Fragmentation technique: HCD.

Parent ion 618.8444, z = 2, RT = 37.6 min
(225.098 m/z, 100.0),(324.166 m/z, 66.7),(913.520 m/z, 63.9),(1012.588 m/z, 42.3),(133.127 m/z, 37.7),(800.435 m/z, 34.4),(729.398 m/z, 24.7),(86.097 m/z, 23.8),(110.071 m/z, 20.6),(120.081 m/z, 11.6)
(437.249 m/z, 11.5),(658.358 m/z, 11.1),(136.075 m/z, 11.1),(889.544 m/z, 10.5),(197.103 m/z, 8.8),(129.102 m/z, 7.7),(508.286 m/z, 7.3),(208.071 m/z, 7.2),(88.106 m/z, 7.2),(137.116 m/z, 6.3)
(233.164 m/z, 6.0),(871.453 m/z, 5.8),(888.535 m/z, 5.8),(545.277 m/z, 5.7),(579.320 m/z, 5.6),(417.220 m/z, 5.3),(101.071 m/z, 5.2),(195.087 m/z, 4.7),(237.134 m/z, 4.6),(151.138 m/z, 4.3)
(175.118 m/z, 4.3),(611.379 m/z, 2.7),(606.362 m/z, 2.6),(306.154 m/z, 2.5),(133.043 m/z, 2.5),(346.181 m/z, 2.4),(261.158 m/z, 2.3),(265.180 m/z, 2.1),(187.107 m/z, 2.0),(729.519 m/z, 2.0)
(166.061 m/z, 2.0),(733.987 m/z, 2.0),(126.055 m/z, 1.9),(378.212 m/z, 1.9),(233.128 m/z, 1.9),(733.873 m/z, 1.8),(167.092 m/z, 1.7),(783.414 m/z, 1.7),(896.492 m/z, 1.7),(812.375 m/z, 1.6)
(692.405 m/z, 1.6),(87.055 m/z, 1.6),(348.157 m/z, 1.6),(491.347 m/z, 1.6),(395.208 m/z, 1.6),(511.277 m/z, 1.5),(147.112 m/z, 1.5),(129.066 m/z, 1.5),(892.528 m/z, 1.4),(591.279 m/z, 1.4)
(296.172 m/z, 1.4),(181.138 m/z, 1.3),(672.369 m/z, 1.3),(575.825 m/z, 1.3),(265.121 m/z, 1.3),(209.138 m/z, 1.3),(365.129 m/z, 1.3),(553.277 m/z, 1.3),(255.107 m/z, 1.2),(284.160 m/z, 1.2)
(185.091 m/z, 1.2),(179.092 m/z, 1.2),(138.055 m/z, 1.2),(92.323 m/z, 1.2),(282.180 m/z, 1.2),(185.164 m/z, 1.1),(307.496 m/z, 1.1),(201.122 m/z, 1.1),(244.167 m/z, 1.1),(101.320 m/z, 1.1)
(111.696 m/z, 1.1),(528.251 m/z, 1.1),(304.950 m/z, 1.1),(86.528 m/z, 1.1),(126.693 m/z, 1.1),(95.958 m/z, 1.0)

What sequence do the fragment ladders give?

The precursor sits at m/z 618.8444 with charge 2+, so the neutral mass is 1235.674 Da.

y ions: C-terminus first, starting mass water plus a proton (19.018):
y1 175.118: +156.100 = R
y3 346.181: +171.063 = a gap consistent with G + N
y4 417.220: +71.039 = A
y5 545.277: +128.057 = Q
y6 658.358: +113.081 = L/I
y7 729.398: +71.040 = A
y8 800.435: +71.037 = A
y9 913.520: +113.085 = L/I
y10 1012.588: +99.068 = V
Step from the final y ion to the whole peptide (MH+): 224.09 = a gap consistent with H + S

b ions read from the N-terminal end; the starting point is a proton (1.007):
b2 225.098: +224.091 = a gap consistent with H + S
b3 324.166: +99.068 = V
b4 437.249: +113.083 = L/I
b5 508.286: +71.037 = A
b6 579.320: +71.034 = A
b7 692.405: +113.085 = L/I

From these steps alone: [gap 224.091]VLAALQA[gap 171.063]R. Any L could be I.

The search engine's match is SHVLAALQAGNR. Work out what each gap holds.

224.091: SH, 224.091 by calculation
171.063: GN, 171.064 by calculation
Peptide mass: 1235.673 Da (calculated).

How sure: 99%
Peak annotations:
m/z 175.12: y1
m/z 346.18: y3
m/z 417.22: y4
m/z 545.28: y5
m/z 658.36: y6
m/z 729.40: y7
m/z 800.44: y8
m/z 913.52: y9
m/z 1012.59: y10
m/z 225.10: b2
m/z 324.17: b3
m/z 437.25: b4
m/z 508.29: b5
m/z 579.32: b6
m/z 692.41: b7
m/z 528.25: y5-NH3
m/z 783.41: y8-NH3
m/z 896.49: y9-NH3
m/z 306.15: b3-H2O
m/z 197.10: a2
m/z 296.17: a3
m/z 129.07: int AG
m/z 209.14: int HV-CO
m/z 237.13: int HV
m/z 86.10: immonium L/I
m/z 87.06: immonium N
m/z 101.07: immonium Q
m/z 110.07: immonium H